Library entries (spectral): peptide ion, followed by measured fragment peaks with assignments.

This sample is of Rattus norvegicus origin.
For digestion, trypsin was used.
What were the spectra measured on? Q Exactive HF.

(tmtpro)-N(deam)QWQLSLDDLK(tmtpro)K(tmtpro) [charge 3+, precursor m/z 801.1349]
159.092 5 W immonium
230.170 12
232.177 4
233.180 7
305.215 11 intact tag
315.145 4
323.225 7
388.288 4
420.241 57 b1
451.320 19 y1
548.300 19 b2
706.386 4 a3
723.487 4
726.497 3
734.380 11 b3
834.445 3 a4
836.571 9
840.583 6
862.438 18 b4
883.623 9 y2
951.599 8
955.610 5
975.526 13 b5
976.043 3 b11^2+
996.707 19 y3
1062.556 5 b6
1066.626 4
1069.637 4
1111.734 18 y4
1179.708 3
1226.761 12 y5
1266.743 6
1269.751 9
1290.666 10 b8
1339.845 8 y6
1379.828 4
1382.837 4
1405.693 13 b9
1426.878 19 y7
1518.777 3 b10
1539.961 11 y8
1650.994 3 y9-NH3
1668.021 5 y9
1693.964 3
1805.000 11
1822.020 5
1825.032 9
1854.099 9 y10
1965.136 12 y11-NH3
1982.158 18 y11
2063.101 4
2069.121 5
2081.121 13
2086.142 10
2090.146 7
2097.186 7
2169.220 3
2171.228 8
2223.238 11
2226.248 15
2241.257 54
2243.264 96
2383.375 8
2401.393 100 precursor
Match probability: 0.99

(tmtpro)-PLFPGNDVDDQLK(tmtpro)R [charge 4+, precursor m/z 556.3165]
110.071 19
120.081 100 F immonium
136.076 16
155.082 9 int. PG
175.119 8 y1
230.170 6
233.180 5
269.124 4 int. PGN
305.215 29 intact tag
323.225 9
384.152 7 int. PGND
388.289 4
404.283 10
418.299 13
433.275 8
451.320 22
487.357 29 a2
508.342 11
515.352 89 b2
564.404 9
634.425 19 a3
662.421 34 b3
671.453 6
681.428 4
688.429 4
803.456 4
848.564 16 y4
963.590 13 y5
1012.618 19
1017.550 4
1020.562 5
1032.556 6
1078.618 16 y6
1083.692 9
1095.738 5
1177.686 20 y7
1190.716 4
1246.620 7
1292.712 11 y8
1303.643 13
1307.656 19
1356.705 9
1387.686 7
1393.689 5
1400.696 15
1403.705 25
1406.758 18 y9
1446.757 13 y10-NH3
1453.765 5
1463.778 58 y10
1543.806 7 y11-NH3
1550.812 6
1560.831 52 y11
1603.895 4
1899.987 10
1901.984 20
1908.006 29
1929.983 6
1937.006 9
2044.102 6
2047.116 5
2062.128 21
2065.135 35
2222.257 24 precursor
Match probability: 0.99

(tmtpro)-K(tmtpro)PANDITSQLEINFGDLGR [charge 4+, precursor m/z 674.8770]
110.071 6
120.081 9 F immonium
136.076 9
159.092 3
171.076 3
175.119 5 y1
197.129 4 int. IT-H2O
215.139 3 int. IT
216.098 5 int. SQ
230.170 3
232.141 2 y2
243.134 3 int. LE
305.215 4 intact tag
323.225 6
345.225 16 y3
348.257 3
388.289 3
398.167 4 int. PAND
451.320 6
460.252 3 y4
517.273 13 y5
664.342 14 y6
683.370 4
696.339 7
737.517 23 b1
761.359 6 y7-NH3
773.448 13 b9-H2O^2+
778.385 32 y7
789.353 4
859.402 3
862.435 3
891.470 23 y8
905.607 6 b3
916.423 3
974.541 4
978.557 2
1002.500 2 y9-H2O
1003.484 3 y9-NH3
1019.650 8 b4
1020.512 23 y9
1100.506 3
1133.595 12 y10
1134.677 100 b5
1187.678 3
1219.766 4 a6
1247.761 41 b6
1304.786 4
1330.800 9 b7-H2O
1348.810 45 b7
1399.832 2
1417.831 17 b8-H2O
1435.843 14 b8
1452.870 10
1517.892 2
1535.905 7 a9
1563.901 30 b9
1675.981 4
1676.985 7 b10
1689.974 4
1788.000 3 b11-H2O
1806.025 11 b11
1861.045 5
1865.057 3
2022.181 7
Match probability: 0.99